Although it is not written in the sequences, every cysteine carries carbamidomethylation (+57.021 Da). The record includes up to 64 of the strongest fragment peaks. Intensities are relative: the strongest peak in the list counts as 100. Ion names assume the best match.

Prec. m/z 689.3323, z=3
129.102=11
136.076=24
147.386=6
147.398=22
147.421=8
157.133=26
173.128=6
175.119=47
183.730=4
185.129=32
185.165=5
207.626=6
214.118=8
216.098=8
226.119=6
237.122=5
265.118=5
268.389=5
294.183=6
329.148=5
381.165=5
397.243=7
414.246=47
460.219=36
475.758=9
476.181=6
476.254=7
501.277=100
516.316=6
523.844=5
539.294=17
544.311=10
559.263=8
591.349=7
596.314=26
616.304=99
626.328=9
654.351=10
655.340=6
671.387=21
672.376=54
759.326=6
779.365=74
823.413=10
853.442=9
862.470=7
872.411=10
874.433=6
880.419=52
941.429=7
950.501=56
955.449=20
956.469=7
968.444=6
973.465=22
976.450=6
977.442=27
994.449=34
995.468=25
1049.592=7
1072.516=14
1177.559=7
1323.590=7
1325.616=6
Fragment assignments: 175.119 = y1; 414.246 = y4; 207.626 = y4++; 501.277 = y5; 616.304 = y6; 779.365 = y7; 880.419 = y8; 994.449 = y9; 941.429 = y16++; 185.129 = b2; 872.411 = b7; 973.465 = b8; 1072.516 = b9; 976.450 = y9-H2O; 977.442 = y9-NH3; 1177.559 = y11-NH3; 968.444 = y17-NH3++; 955.449 = b8-H2O; 157.133 = a2; 214.118 = int(VN); 216.098 = int(NT); 237.122 = int(TY-CO); 265.118 = int(TY); 136.076 = imm. Y
Suggested sequence: IAEDKWETVNTYDSPAAR
Reliability: 99%
Modifications: none; Calculated monoisotopic mass: 2064.9752 Da; Bond coverage: 10 of 17; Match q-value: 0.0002; Protein: Attractin isoform X1 (LOC113494781, A0A7E5VL68); Position in protein: 312-329; Order taken from the database: I1-A2, E3-E7, P15-A17

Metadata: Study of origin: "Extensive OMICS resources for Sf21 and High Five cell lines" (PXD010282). Species in the dataset: Spodoptera frugiperda and Trichoplusia ni. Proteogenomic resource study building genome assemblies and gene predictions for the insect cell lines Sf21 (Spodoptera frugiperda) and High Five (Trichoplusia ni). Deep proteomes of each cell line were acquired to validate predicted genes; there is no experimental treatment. Experimental condition: strain: High Five; material: cells; extract: tryptic peptides, high pH reversed-phase prefractionated; method: MaxQuant Andromeda peak list, HCD FTMS. The peptides result from digestion with trypsin. Note that fragments of known charge are reported as if singly charged.